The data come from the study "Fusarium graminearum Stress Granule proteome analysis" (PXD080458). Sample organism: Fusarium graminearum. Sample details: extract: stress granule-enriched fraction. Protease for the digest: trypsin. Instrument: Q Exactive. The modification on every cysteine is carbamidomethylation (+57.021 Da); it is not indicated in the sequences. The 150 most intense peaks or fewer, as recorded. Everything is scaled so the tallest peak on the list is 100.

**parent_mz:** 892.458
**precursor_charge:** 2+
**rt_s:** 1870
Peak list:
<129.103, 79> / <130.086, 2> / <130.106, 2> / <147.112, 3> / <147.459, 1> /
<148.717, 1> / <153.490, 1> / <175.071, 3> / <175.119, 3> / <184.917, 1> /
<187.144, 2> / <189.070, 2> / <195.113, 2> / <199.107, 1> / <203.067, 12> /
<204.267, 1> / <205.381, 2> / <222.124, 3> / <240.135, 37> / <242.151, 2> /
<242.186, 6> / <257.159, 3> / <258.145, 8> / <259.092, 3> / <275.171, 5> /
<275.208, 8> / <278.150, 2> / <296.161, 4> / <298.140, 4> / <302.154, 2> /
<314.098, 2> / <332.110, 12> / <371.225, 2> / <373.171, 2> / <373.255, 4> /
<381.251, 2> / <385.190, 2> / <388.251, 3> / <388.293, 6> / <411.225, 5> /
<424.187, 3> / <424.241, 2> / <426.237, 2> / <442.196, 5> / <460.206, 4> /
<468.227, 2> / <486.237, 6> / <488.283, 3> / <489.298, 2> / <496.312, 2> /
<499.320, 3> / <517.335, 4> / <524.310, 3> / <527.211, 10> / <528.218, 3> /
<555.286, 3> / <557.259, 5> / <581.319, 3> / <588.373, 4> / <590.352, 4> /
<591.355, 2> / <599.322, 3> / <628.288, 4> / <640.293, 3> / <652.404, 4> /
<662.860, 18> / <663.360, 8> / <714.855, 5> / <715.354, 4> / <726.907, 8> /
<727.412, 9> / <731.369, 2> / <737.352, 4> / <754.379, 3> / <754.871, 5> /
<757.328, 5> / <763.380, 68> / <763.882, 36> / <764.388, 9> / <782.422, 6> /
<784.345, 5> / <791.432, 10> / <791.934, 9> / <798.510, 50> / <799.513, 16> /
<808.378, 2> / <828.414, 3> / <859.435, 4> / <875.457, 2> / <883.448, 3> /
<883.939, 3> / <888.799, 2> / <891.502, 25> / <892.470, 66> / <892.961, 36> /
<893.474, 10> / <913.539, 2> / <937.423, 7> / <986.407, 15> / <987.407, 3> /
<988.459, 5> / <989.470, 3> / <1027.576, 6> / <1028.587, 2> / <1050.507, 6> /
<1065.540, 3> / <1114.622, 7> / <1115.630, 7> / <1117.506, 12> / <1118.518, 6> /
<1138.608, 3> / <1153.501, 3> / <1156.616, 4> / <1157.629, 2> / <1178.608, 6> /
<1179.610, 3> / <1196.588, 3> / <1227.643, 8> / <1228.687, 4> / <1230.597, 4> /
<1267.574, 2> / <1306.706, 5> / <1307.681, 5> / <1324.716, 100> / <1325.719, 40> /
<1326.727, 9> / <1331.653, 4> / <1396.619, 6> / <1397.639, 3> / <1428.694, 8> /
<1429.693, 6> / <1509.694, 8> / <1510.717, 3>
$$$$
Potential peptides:
#1 SDEKPAENDPLAELKK - 99%
Modified residues: none; Formula: C76H126N20O29; Calculated monoisotopic mass: 1782.9000 Da; Matched intensity: 55%; Bond coverage: 13 of 15; Species: Gibberella zeae; Precursor neutral mass: 1782.901 Da; Order taken from the database: S1-D2, P10-L11
Interpreted peaks: y1-H2O (129.103), y1-NH3 (130.086), y1-H2O 13C (130.106), y1 (147.112), a2 (175.071), b2 (203.067), internal-EK-H2O (240.135), internal-LK (242.186), internal-EK (258.145), y2 (275.208), internal-PAE (298.140), b3-H2O (314.098), b3 (332.110), internal-DEK (373.171), y3 (388.293), internal-PLAE (411.225), internal-EKPA (426.237), b4-H2O (442.196), b4 (460.206), y4-H2O (499.320), y4 (517.335), internal-PLAEL (524.310), internal-PAEND (527.211), internal-PAEND 13C (528.218), b5 (557.259), y5 (588.373), b6 (628.288), internal-PLAELK (652.404), y12^2 (662.860), y12^2 13C (663.360), y13^2 (726.907), y13^2 13C (727.412), b7 (757.328), y14-H2O^2 (782.422), y14^2 (791.432), y14^2 13C (791.934), y7 (798.510), y7 13C (799.513), precursor-H2O^2 (883.448), precursor-NH3^2 (883.939), y8 (913.539), b9 (986.407), b9 13C (987.407), y9 (1027.576), y9 13C (1028.587), y10-H2O (1138.608), y10 (1156.616), y10 13C (1157.629), y11 (1227.643), b12 (1267.574), y12-H2O (1306.706), y12-NH3 (1307.681), y12 (1324.716), y12 13C (1325.719), y12 13C2 (1326.727), b13 (1396.619), b14 (1509.694)
Probably co-isolated: EEPPTIEEQQDDVVR, charge 2, m/z 892.42; its peaks: y1 (175.119), b2 (259.092), y3 (373.255), y4 (488.283), y6 (731.369), y9 (1117.506), y10 (1230.597), y11 (1331.653), y12 (1428.694)